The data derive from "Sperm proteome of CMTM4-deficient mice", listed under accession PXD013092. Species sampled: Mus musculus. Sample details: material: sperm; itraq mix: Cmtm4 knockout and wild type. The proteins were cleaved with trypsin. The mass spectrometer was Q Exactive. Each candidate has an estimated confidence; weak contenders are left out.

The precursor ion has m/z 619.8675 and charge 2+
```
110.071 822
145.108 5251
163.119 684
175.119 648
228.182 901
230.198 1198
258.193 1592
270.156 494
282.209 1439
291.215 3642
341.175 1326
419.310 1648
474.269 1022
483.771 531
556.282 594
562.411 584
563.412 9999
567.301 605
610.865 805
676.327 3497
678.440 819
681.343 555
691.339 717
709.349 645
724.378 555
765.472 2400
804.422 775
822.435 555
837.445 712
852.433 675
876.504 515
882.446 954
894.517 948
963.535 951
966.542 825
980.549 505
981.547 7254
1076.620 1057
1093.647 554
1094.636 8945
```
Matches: {"(itraq4)-ISESDK(itraq4)K(itraq4)": "confident, 99%"}
Formula: C45[13C]9H95N12[15N]3O17; Calculated monoisotopic mass: 1237.7243 Da; Precursor error: -3.1 ppm; Share of listed intensity explained: 58%; Cleavages seen: 6 of 6; Stretches of unproven order: none
Labelled peaks:
ion	m/z
y1	291.215
y2	563.412
y3	678.440
y4	765.472
y5	894.517
y6	981.547
b1	258.193
b3	474.269
b5	676.327
y5-H2O	876.504
y6-H2O	963.535
a1	230.198
precursor-H2O 2+	610.865
tag ion	145.108